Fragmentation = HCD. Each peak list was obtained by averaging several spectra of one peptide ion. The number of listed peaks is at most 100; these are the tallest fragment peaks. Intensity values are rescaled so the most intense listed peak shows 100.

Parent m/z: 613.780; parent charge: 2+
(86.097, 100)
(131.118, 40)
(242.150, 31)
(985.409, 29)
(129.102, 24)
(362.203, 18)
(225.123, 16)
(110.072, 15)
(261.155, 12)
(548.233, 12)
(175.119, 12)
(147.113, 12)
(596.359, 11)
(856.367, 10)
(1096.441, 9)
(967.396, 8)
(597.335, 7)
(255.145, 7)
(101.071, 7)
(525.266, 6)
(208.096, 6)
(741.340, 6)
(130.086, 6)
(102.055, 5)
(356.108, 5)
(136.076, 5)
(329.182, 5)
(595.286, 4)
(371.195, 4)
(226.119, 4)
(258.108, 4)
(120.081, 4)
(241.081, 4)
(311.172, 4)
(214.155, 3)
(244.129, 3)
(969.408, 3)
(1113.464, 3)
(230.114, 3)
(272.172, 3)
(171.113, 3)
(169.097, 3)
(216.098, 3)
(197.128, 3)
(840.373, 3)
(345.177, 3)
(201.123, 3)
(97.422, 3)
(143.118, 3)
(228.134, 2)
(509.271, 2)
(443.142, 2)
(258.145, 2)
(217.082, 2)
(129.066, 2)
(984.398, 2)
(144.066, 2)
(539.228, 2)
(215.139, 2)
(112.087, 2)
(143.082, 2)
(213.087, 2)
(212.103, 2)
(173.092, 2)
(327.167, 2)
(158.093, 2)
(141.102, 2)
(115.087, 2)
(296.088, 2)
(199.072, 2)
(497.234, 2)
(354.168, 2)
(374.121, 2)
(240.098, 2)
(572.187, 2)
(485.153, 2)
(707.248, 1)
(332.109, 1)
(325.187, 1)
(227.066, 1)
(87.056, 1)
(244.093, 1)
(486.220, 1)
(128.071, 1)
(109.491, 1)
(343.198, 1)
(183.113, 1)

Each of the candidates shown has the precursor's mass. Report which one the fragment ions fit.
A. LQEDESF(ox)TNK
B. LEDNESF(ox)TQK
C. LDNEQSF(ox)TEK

Candidate A. Matched ions (b and y): 11 for A, 3 for B and 2 for C.

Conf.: 99%
Labelled peaks:
| m/z | ion |
|---|---|
| 86.097 | L/I immonium |
| 87.056 | N immonium |
| 101.071 | Q immonium |
| 102.055 | E immonium |
| 120.081 | F immonium |
| 129.102 | y1-H2O |
| 130.086 | y1-NH3 |
| 147.113 | y1 |
| 199.072 | internal-ES-H2O |
| 214.155 | a2 |
| 216.098 | internal-TN |
| 217.082 | internal-ES |
| 225.123 | b2-NH3 |
| 230.114 | internal-QE-CO |
| 240.098 | internal-QE-H2O |
| 242.150 | b2 |
| 244.129 | y2-NH3 |
| 258.108 | internal-QE |
| 261.155 | y2 |
| 332.109 | internal-DES |
| 343.198 | a3 |
| 345.177 | y3-NH3 |
| 354.168 | b3-NH3 |
| 356.108 | internal-EDE-H2O |
| 362.203 | y3 |
| 371.195 | b3 |
| 374.121 | internal-EDE |
| 486.220 | b4 |
| 525.266 | y4 |
| 548.233 | y9-H2O++ |
| 741.340 | y6 |
| 856.367 | y7 |
| 967.396 | y8-H2O |
| 985.409 | y8 |
| 1096.441 | y9-NH3 |
| 1113.464 | y9 |